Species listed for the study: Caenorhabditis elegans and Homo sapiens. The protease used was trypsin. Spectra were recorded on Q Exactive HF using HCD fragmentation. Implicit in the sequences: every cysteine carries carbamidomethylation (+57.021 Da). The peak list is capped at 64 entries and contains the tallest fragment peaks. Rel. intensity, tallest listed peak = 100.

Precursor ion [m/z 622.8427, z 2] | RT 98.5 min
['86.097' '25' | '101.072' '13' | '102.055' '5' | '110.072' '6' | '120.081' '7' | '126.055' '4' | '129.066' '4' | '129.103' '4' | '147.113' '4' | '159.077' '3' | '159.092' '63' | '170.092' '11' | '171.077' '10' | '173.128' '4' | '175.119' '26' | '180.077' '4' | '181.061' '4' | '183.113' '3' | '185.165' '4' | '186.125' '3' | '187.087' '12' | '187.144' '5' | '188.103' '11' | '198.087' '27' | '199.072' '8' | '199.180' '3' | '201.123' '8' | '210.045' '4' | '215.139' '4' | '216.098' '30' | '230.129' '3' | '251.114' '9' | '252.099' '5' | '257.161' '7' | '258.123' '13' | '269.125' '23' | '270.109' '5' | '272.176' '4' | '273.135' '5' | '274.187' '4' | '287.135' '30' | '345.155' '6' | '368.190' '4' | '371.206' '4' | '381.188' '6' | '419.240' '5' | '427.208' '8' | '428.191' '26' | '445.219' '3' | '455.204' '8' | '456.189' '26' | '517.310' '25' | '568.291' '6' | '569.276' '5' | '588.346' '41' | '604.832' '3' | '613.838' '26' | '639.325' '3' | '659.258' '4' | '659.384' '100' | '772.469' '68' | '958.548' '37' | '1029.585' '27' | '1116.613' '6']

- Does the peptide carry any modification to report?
  No, nothing to report.

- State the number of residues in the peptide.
  Residues: 12.

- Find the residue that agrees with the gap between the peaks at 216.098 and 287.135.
  The gap comes to 71.037. The residue that fits is alanine (A), residue mass 71.037.

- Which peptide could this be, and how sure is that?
  QSAWLAAGSVVR 99%

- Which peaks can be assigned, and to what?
  175.119 y1
274.187 y2
517.310 y5
588.346 y6
659.384 y7
772.469 y8
958.548 y9
1029.585 y10
1116.613 y11
216.098 b2
287.135 b3
257.161 y2-NH3
198.087 b2-H2O
199.072 b2-NH3
269.125 b3-H2O
270.109 b3-NH3
455.204 b4-H2O
456.189 b4-NH3
568.291 b5-H2O
569.276 b5-NH3
639.325 b6-H2O
101.072 a1
188.103 a2
613.838 prec-H2O++
129.066 internal AG
159.077 internal SA
230.129 internal AW-CO
258.123 internal AW
345.155 internal SAW
371.206 internal AWL
86.097 imm. L/I
159.092 imm. W